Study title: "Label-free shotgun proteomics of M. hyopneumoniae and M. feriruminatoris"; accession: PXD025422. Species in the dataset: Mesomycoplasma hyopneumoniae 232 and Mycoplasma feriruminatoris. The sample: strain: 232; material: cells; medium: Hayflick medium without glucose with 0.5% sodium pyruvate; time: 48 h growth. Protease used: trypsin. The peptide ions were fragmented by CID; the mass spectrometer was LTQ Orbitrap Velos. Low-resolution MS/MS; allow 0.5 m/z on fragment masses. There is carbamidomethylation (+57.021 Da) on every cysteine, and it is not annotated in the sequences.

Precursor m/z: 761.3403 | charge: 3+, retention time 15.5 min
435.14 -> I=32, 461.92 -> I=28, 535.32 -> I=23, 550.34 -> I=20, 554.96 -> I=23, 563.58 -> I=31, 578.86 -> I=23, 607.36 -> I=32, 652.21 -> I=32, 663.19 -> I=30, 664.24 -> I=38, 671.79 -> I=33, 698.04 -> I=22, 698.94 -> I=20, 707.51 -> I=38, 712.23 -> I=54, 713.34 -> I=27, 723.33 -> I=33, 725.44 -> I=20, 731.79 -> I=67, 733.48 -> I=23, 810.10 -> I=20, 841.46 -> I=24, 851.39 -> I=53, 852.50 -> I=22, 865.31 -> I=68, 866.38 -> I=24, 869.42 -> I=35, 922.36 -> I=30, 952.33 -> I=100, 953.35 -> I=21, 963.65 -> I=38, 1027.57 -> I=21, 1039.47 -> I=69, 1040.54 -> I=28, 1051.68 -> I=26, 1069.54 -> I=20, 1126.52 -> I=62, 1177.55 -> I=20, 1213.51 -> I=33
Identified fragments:
| m/z | ion |
|---|---|
| 435.14 | y4 |
| 550.34 | y5 +D |
| 664.24 | y6 +N |
| 865.31 | y8 +NS |
| 952.33 | y9 +S |
| 1039.47 | y10 +S |
| 1126.52 | y11 +S |
| 563.58 | y11(2+) |
| 1213.51 | y12 +S |
| 607.36 | y12(2+) |
| 671.79 | y13(2+) +E |
| 707.51 | y14(2+) +A |
| 963.65 | y19(2+) |
| 1027.57 | y20(2+) +K |
| 869.42 | b8 |
| 1069.54 | b10 +AE |
| 535.32 | b10(2+) |
| 578.86 | b11(2+) +S |
| 810.10 | b16(2+) |
| 723.33 | b7-H2O |
| 851.39 | b8-H2O |
| 841.46 | a8 or y17-H2O(2+) |
| 852.50 | b8-H2O M+1 |
| 866.38 | y8 M+1 |
| 953.35 | y9 M+1 |
| 1040.54 | y10 M+1 |
Candidates, best first:
1. EVKPESAQAESSSSNSNDSNSK (confidence 99%)
PTMs: none | Calculated mass: 2280.9942 Da | Error: +2.1 ppm | Bond coverage: 12 of 21 | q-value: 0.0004 | Stretches of unproven order: E1-V2, P4-Q8, N15-S16, S19-K22